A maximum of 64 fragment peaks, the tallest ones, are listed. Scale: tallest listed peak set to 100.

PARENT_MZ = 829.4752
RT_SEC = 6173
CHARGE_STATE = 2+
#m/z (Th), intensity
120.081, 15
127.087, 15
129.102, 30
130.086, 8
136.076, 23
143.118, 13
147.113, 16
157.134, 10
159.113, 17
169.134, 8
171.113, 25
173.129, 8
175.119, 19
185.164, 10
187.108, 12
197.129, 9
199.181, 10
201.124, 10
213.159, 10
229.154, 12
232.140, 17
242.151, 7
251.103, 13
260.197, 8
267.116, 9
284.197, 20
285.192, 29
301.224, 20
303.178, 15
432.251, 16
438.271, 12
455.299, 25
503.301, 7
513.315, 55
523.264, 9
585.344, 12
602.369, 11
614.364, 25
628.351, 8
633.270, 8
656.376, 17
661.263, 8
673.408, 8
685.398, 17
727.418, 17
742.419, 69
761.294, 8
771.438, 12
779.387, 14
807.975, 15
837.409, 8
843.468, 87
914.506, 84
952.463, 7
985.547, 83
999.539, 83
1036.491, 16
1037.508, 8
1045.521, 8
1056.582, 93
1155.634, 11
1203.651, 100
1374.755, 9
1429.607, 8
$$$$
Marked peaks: 175.119 -> y_1 +R, 232.140 -> y_2 +G, 303.178 -> y_3 +A, 513.315 -> y_5 +PI, 614.364 -> y_6 +T, 685.398 -> y_7 +A, 742.419 -> y_8 +G, 843.468 -> y_9 +T, 914.506 -> y_10 +A, 985.547 -> y_11 +A, 1056.582 -> y_12 +A, 1203.651 -> y_13 +F, 1374.755 -> y_14 +K(+43.01), 171.113 -> b_2 +AV, 284.197 -> b_3 +L, 455.299 -> b_4 +K(+43.01), 602.369 -> b_5 +F, 673.408 -> b_6 +A, 438.271 -> b_4-17, 585.344 -> b_5-17, 656.376 -> b_6-17, 727.418 -> b_7-17, 143.118 -> a_2, 185.164 -> internal VL-28, 213.159 -> internal VL, 242.151 -> internal IAG, 285.192 -> internal LK(+43.01), 503.301 -> internal LK(+43.01)FA, 120.081 -> immonium F
Best hit: AVLK(+43.01)FAAATGATPIAGR - 90%; (+43.01)-AVLKFAAATGATPIAGR - 10%
Formula: C74H124N22O21
Precursor mass error: +2.8 ppm
Intensity explained: 65%
Neutral mass: 1656.936 Da

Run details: The specimen is from Homo sapiens. Experimental condition: material: glioblastoma cell line cells. Ion dissociation was performed by HCD.